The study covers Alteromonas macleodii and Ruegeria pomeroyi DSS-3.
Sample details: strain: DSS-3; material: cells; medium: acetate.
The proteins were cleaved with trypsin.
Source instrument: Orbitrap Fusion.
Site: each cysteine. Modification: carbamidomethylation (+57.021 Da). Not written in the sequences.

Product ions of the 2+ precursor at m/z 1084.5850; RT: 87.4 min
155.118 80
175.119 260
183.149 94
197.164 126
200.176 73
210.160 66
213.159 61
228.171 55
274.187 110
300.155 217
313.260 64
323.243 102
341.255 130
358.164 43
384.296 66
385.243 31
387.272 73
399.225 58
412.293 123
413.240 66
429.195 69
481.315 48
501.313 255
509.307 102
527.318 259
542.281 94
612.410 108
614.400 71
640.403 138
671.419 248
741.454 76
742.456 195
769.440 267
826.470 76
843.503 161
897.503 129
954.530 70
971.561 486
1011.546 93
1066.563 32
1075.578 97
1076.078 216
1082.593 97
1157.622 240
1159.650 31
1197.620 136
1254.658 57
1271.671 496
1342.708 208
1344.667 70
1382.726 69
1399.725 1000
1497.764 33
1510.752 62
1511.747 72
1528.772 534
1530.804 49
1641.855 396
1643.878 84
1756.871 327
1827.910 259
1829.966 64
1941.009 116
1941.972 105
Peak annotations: y1 +R 175.119, y2 +V 274.187, y3 +I 387.272, y4 +N 501.313, y5 +I 614.400, y6 +G 671.419, y7 +A 742.456, y8 +T 843.503, y9 +Q 971.561, y11 +AD 1157.622, y12 +N 1271.671, y13 +A 1342.708, y14 +G 1399.725, y15 +E 1528.772, y16 +L 1641.855, y17 +D 1756.871, y18 +A 1827.910, y19 +L 1941.009, b2 +KV 228.171, b3 +L 341.255, b4 +A 412.293, b5 +D 527.318, b6 +L 640.403, b7 +E 769.440, b8 +G 826.470, b9 +A 897.503, b10 +N 1011.546, b11 +A 1082.593, b12 +D 1197.620, b15 +QTA 1497.764, y9-NH3 954.530, y15-H2O 1510.752, y15-NH3 1511.747, b2-H2O 210.160, b3-H2O 323.243, b5-H2O 509.307, a2 200.176, a3 313.260, a4 384.296, a6 612.410, a7 741.454, p-H2O++ 1075.578, p-NH3++ 1076.078, internal VL 213.159, internal LAD 300.155, internal VLAD 399.225, internal LADL 413.240, internal ADLE 429.195
Top hit: KVLADLEGANADQTAGINIVR
Conf.: secure, 99%
Next best: n/a
PTMs: none
Error: -2.0 ppm
Explained intensity: 89%
Bond coverage: 19 of 20
Source protein: Chaperonin GroEL (groEL, Q5LV15)
Position in protein: 424-444
Organism: Ruegeria pomeroyi
Peptide ends: one end was not made by the enzyme
Residues the ladder does not order: K1-V2